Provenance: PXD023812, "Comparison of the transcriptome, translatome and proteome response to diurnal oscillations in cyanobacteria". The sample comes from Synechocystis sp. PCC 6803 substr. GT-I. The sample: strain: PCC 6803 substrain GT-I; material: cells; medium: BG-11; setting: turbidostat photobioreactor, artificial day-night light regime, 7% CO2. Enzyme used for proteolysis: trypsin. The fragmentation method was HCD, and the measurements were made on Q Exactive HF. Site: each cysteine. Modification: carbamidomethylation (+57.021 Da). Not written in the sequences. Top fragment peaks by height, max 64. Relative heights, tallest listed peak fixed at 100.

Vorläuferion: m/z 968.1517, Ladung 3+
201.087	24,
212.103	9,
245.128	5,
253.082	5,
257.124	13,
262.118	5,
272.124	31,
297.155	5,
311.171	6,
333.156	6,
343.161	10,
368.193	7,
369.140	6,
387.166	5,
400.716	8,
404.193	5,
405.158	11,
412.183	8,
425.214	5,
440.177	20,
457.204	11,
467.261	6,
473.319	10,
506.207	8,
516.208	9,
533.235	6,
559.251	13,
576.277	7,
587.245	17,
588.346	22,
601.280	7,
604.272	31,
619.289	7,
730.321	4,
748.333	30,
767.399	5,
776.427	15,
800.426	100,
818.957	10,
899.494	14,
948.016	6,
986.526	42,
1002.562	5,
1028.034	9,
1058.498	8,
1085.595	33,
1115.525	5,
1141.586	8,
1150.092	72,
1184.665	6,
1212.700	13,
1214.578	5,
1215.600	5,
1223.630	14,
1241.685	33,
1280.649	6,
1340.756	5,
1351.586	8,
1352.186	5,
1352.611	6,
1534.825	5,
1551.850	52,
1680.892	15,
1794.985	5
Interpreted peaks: 800.426 y7, 1150.092 y21++, 1551.850 y15, 986.526 y9, 1241.685 y12, 1085.595 y10, 604.272 b6, 272.124 b3, 748.333 int PFCTIE, 201.087 b2, 588.346 y5, 440.177 b5-NH3, 587.245 b6-NH3, 776.427 y15++, 1680.892 y16, 899.494 y8, 1223.630 y22++, 257.124 int AAN, 405.158 int PFC, 457.204 b5, 343.161 b4, 473.319 y4, 212.103 int PN, 1028.034 y19++, 1141.586 y21-NH3++, 506.207 int PFCT, 400.716 y7++, 368.193 int PNVG, 619.289 int PFCTI, 576.277 a6, 1280.649 y23++, 948.016 y18++, 1184.665 y11, 333.156 int ANF, 311.171 int PNV, 467.261 int PNVGV, 404.193 int AANF, 262.118 int NF, 245.128 int FP, 1340.756 y13, 1534.825 y15-NH3
Rank 1: AEAANFPFCTIEPNVGVVSVPDDRLGK
Assignment confidence: 0.99
Elemental formula: C128H200N34O41S
Monoisotopic mass: 2901.4331 Da
Explained intensity: 83%
Backbone bonds with an ion: 18 of 26
Species: Synechocystis sp.
Precursor neutral mass: 2901.433 Da